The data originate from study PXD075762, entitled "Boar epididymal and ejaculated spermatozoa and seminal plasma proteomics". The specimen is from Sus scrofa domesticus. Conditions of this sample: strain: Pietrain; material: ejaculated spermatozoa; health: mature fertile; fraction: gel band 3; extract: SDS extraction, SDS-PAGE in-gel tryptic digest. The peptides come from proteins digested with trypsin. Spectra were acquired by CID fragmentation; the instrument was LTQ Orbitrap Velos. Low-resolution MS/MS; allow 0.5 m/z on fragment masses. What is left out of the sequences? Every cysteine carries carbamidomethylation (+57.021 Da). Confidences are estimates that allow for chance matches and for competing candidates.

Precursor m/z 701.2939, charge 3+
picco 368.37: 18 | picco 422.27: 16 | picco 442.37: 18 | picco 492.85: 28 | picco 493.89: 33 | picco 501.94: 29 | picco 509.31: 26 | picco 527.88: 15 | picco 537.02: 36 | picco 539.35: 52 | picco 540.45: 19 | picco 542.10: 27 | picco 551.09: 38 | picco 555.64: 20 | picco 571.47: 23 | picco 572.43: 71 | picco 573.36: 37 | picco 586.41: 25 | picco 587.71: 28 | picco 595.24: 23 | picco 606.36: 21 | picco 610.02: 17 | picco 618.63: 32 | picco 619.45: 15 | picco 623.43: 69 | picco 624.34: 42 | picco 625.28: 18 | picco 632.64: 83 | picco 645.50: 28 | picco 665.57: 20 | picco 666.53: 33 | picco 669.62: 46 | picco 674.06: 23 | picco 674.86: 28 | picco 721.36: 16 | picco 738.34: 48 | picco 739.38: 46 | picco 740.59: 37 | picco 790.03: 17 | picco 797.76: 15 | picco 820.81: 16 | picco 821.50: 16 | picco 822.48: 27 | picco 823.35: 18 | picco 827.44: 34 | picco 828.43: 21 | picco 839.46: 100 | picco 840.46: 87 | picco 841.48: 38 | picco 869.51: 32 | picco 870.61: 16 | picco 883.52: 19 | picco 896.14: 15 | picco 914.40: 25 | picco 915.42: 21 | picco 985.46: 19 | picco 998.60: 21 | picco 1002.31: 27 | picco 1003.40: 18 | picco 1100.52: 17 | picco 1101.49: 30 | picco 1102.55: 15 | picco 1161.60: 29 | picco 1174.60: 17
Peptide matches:
#1 GSYHPVGESWYTDNSCSR (99%)
Molecular formula: C89H124N26O32S
Mass error: +0.1 ppm
Intensity explained: 36%
Observed mass: 2100.860 Da
Assigned peaks:
| m/z | ion |
|---|---|
| 839.46 | y(7) |
| 632.64 | b(11)^2 |
| 623.43 | y(5) |
| 738.34 | y(6) |
| 551.09 | b(10)^2 |
| 827.44 | b(8) |
| 501.94 | y(8)^2 |
| 822.48 | y(7)-NH3 |
| 1002.31 | y(8) |
| 509.31 | y(4) |
| 914.40 | b(9) |
| 674.06 | b(12)-H2O^2 |
| 828.43 | b(8) 13C |
| 606.36 | y(5)-NH3 |
| 985.46 | y(8)-NH3 |
| 1003.40 | y(8) 13C |
| 823.35 | y(7)-NH3 13C |
| 1100.52 | b(10) |
| 721.36 | y(6)-NH3 |
| 422.27 | y(3) |
| 797.76 | b(14)^2 |